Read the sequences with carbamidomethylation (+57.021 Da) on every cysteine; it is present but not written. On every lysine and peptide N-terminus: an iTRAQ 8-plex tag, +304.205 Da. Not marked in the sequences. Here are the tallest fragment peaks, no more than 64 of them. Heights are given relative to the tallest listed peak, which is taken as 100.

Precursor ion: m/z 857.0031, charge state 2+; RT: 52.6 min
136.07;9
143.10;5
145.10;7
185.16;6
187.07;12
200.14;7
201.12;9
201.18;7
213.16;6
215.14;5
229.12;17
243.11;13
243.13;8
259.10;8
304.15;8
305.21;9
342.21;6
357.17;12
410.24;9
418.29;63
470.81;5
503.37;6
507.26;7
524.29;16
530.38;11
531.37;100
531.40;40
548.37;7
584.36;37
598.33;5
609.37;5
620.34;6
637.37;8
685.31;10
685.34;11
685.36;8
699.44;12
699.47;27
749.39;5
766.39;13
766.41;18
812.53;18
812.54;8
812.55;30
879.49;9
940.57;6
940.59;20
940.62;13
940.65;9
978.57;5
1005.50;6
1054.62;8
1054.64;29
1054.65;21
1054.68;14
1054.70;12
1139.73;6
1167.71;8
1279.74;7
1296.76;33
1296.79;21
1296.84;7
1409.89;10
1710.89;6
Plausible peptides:
1) LIPAIQNIEIVEG (prob. 0.99)
Modifications: only the fixed ones
Calculated monoisotopic mass: 1712.0027 Da
Error: -6.4 ppm
Cleavages seen: 8 of 12
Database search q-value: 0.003
From protein: Bet v I/Major latex protein domain-containing protein (Ahy_B04g070188, A0A444ZFF7)
Position in protein: 34-46
Species: Arachis hypogaea
Precursor neutral mass: 1711.992 Da
Cleavage: one end was not made by the enzyme
Residues whose order the peaks leave open: P3-A4, I8-E9, V11-G13
Fragment matches: 187.07 -> y2-H2O; 304.15 -> y3; 357.17 -> int NIE; 410.24 -> int PAIQ; 418.29 -> b1; 531.37 -> b2; 637.37 -> int PAIQNI; 699.47 -> b4; 812.55 -> b5; 940.62 -> b6; 1054.65 -> b7; 1279.74 -> b9-NH3; 1296.79 -> b9; 1409.89 -> b10

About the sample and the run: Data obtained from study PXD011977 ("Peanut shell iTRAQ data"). The specimen is from Arachis hypogaea. Digestion enzyme: trypsin. Run on TripleTOF 5600.